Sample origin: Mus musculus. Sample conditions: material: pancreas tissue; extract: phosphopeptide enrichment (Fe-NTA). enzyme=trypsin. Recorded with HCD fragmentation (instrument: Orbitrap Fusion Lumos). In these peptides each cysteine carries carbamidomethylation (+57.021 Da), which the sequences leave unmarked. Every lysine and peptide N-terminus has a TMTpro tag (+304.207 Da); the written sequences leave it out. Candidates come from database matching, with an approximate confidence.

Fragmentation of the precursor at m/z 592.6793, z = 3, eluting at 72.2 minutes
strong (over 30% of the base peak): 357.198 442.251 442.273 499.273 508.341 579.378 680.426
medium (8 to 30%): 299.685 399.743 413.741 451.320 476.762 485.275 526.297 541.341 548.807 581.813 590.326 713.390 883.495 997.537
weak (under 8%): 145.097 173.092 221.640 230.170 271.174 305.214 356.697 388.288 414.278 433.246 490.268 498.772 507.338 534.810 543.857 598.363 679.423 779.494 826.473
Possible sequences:
* HVGDLGNVTAGK (prob. 99%)
Molecular formula: C65[13C]14H132N18[15N]4O23; Precursor error: -1.5 ppm; Share of listed intensity explained: 85%; Bond coverage: 11 of 11; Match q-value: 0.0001; From protein: Superoxide dismutase [Cu-Zn] (Sod1, P08228); Location: 81-92; Taxon: Mus musculus; Precursor neutral mass: 1775.016 Da
Annotation: {"y1": 451.320, "y2": 508.341, "y3": 579.378, "y4": 680.426, "y5": 779.494, "b1": 442.273, "b1^2": 221.640, "b2": 541.341, "b2^2": 271.174, "b3": 598.363, "b3^2": 299.685, "b4": 713.390, "b4^2": 357.198, "b5": 826.473, "b5^2": 413.741, "b6": 883.495, "b6^2": 442.251, "b7": 997.537, "b7^2": 499.273, "b8^2": 548.807, "b6-H2O^2": 433.246, "b7-H2O^2": 490.268, "b9-H2O^2": 590.326, "a1": 414.278, "internal TA-CO": 145.097, "internal TA": 173.092, "whole tag": 305.214}